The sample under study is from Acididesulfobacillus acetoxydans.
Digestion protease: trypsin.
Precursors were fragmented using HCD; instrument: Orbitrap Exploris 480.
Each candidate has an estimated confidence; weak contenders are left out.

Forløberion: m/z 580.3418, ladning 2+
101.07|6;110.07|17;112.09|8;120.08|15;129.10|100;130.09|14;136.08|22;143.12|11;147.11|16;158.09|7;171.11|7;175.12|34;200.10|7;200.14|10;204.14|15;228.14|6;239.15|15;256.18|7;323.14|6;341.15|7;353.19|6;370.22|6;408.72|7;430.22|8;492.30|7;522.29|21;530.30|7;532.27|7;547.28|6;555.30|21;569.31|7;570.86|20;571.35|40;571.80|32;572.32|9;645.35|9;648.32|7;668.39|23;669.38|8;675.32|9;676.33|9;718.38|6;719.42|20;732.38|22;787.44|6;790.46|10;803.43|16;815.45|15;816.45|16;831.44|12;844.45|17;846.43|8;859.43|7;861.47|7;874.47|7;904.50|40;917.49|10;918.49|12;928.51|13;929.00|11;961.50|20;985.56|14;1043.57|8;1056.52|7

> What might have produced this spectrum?
1. VRNAGAVFLGR - 0.99

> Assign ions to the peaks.
imm R-NH3 112.09
imm F 120.08
y1-NH3 158.09
y1 175.12
GAV internal 228.14
b2-NH3 239.15
b2 256.18
b3-NH3 353.19
b3 370.22
y4 492.30
y10-NH3++ 522.29
b6 569.31
b7 668.39
y7 719.42
y8 790.46
b8 815.45
y9 904.50
b10 985.56
y10-NH3 1043.57
Probable second peptide in the scan: QASAASLDEIR, 2+, precursor 580.80. Ions: b2 200.10, y4 532.27, y7 803.43, y8 874.47, y9 961.50